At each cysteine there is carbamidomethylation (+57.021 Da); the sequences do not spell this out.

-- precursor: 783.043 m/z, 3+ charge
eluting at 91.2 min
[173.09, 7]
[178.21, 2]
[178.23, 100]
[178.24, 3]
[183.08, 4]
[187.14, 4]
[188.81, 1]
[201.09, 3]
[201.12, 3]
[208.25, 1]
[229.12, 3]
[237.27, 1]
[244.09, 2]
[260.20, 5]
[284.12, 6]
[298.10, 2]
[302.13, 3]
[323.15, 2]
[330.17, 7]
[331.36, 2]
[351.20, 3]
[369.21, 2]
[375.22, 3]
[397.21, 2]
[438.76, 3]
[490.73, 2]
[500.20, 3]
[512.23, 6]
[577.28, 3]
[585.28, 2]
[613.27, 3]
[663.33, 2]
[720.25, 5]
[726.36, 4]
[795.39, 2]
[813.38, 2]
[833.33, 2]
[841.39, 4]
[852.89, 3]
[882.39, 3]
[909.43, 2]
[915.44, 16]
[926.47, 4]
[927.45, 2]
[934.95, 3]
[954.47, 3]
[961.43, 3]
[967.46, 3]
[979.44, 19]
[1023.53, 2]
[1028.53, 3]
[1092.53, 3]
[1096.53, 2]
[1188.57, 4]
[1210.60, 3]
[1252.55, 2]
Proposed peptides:
  EATLDILTTHCIPSAM(ox)SDDLK - very high
Mods: oxidation on M16
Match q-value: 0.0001
Neutral mass: 2346.107 Da
Stretches of unproven order: E1-A2, L4-D5, L7-H10, S14-M16, S17-D18, L20-K21
Peaks accounted for: 260.20: y2, 375.22: y3, 577.28: y5, 882.39: y8, 979.44: y9, 1092.53: y10, 1252.55: y11, 852.89: y15(2+), 909.43: y16(2+), 201.09: b2, 302.13: b3, 915.44: y9-CH4SO, 961.43: y9-H2O, 183.08: b2-H2O, 284.12: b3-H2O, 397.21: b4-H2O, 512.23: b5-H2O, 173.09: a2, 330.17: int. TLD, 369.21: int. IPSA

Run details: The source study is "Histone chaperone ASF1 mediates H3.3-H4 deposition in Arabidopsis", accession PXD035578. Sampled organism(s): Arabidopsis thaliana. The study asks whether the Arabidopsis histone chaperone ASF1 works with the HIRA (H3.3) or CAF-1 (H3.1) deposition pathway. Immunoprecipitation-mass spectrometry of tagged ASF1A and ASF1B from inflorescences identified interacting proteins, alongside genetic, chromatin and transcriptomic analyses of asf1 mutants. Co-immunoprecipitation of epitope-tagged ASF1 from young inflorescences; urea digestion with Lys-C and trypsin; C18 desalting; 140 min nano-LC gradient on an in-house ReproSil C18 column; Orbitrap Fusion/Lumos MS/MS. enzyme=trypsin. Fragmentation was done with HCD.